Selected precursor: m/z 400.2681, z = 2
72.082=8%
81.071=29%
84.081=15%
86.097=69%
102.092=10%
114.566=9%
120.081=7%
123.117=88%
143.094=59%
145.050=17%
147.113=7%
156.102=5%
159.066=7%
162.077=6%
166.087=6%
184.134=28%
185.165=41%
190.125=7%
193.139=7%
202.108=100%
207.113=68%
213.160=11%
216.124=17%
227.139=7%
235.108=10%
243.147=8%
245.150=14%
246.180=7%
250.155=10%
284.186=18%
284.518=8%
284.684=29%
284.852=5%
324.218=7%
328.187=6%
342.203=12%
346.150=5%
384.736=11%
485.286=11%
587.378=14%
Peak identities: 72.082 immonium V, 84.081 immonium K-NH3, 86.097 immonium L/I, 147.113 y(1), 185.165 a(2), 213.160 b(2), 246.180 y(2), 587.378 y(5)
Best candidate: IVLDLVK (very likely)
Formula: C38H70N8O10
Calculated mass: 798.5215 Da
Precursor mass error: +0.2 ppm
Matched intensity: 21%
Backbone bonds with an ion: 3 of 6
Measured neutral mass: 798.522 Da

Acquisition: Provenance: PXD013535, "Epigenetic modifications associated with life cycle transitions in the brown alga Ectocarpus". The sample material stems from Ectocarpus siliculosus. Sample conditions: strain: Ec32; material: histones from isolated nuclei; extract: acid-extracted histones, SDS-PAGE gel band, protease digest. The proteins underwent trypsin digestion. Precursors were fragmented using HCD; instrument: Q Exactive HF-X.